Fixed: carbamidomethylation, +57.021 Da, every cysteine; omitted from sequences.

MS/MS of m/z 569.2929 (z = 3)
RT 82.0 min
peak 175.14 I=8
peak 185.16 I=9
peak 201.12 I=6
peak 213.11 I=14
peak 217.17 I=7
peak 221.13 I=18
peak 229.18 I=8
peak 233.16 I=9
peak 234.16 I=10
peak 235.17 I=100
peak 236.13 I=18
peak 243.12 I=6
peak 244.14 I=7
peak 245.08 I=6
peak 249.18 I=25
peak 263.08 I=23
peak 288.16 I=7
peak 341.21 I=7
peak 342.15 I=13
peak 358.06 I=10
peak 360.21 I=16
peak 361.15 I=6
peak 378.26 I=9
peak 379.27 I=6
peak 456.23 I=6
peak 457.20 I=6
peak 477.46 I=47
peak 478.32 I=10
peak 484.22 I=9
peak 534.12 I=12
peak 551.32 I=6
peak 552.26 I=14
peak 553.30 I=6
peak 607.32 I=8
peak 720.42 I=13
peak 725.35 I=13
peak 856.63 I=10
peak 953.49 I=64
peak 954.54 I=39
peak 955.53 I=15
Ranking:
1) DFETFLPMLQHISK | very strong
Elemental formula: C79H120N18O22S; Monoisotopic mass: 1704.8545 Da; Bonds covered: 6 of 13; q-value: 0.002; Protein: Myosin light chain 3 (MYL3, P08590); Precursor neutral mass: 1704.857 Da; Specificity: one end was not made by the enzyme; Order not fixed by the main ion series: D1-F2, E3-T4, P7-Q10, H11-I12, S13-K14
Fragment ions: 217.17: y(2)-NH3, 234.16: y(2), 235.17: a(2), 263.08: b(2), 477.46: y(8)++, 484.22: y(4), 534.12: y(9)++, 607.32: y(10)++, 725.35: y(6) or a(6), 953.49: y(8), 954.54: y(8) isotope

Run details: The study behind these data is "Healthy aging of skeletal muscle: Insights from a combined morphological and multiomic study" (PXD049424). The origin of the sample is Homo sapiens. The sample: material: skeletal muscle biopsy; clinical group: healthy (no neuromuscular disorder); extract: whole tissue protein lysate, tryptic digest. The proteins had been digested by trypsin. Acquisition details: instrument Orbitrap Fusion Lumos, fragmentation HCD. Expect fragment mass errors of up to 0.5 m/z.